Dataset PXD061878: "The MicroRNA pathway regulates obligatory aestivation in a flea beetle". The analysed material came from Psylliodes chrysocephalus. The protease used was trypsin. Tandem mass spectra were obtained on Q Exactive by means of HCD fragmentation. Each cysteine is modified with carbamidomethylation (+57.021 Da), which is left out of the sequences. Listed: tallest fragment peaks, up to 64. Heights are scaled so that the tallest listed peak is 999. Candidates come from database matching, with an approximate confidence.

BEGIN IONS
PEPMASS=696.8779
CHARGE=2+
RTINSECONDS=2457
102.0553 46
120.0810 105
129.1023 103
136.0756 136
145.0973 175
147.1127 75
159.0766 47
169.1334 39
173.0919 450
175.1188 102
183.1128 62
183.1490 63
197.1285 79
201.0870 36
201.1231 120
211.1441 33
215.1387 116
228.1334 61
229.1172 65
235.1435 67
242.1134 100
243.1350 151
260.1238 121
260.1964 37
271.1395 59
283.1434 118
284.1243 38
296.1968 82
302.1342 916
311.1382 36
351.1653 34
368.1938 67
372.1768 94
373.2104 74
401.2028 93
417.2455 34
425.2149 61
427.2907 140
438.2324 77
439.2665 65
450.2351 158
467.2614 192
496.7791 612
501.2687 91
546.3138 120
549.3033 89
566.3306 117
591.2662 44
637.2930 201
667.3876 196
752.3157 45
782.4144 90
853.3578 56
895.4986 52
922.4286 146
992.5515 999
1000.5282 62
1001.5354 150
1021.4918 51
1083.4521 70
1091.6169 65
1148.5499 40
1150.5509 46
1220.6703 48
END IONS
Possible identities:
1. TAEVPIDHLLER [almost certain, 99%]
Modifications: none
Formula: C61H101N17O20
Calculated monoisotopic mass: 1391.7409 Da
Precursor error: +0.3 ppm
Bond coverage: 8 of 11
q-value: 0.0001
Protein: Enoyl reductase (ER) domain-containing protein (PSYICH_LOCUS2328, A0A9P0CLS0)
Peaks accounted for:
y8	992.5515
b3	302.1342
y8 2+	496.7791
b2	173.0919
y5	667.3876
a2	145.0973
int(LE)	243.1350
y9 2+	546.3138
int(EV-CO)	201.1231
int(LE-CO)	215.1387
y1	175.1188
b4	401.2028
y6	782.4144
int(VP)	197.1285
a4	373.2104
int(EV)	229.1172
y9	1091.6169
int(PI-CO)	183.1490
y7	895.4986
y10	1220.6703
E immonium	102.0553
int(VP-CO)	169.1334
b3-H2O	284.1243
int(AE)	201.0870
y3	417.2455
int(PI)	211.1441